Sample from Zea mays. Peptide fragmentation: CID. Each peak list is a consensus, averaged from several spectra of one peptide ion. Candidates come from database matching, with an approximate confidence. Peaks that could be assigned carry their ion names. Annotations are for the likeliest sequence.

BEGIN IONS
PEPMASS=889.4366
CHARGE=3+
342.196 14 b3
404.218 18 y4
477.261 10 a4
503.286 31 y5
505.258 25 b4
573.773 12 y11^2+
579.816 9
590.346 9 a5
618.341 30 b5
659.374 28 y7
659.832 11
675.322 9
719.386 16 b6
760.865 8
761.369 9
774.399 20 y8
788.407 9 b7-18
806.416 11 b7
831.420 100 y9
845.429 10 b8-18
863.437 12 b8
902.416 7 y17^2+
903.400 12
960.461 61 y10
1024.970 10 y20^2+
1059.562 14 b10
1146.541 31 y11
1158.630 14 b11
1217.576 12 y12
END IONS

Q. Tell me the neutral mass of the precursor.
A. Computed: 2665.288 Da. Method: (m/z − 1.00728) × 3.

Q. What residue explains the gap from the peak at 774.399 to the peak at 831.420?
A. The observed gap, 57.021, agrees with the residue mass of glycine (G), 57.021.

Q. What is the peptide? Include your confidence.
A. LIDYITSGPVVC(+57.02)MAWEGDGVVASAR
Posterior probability: 0.99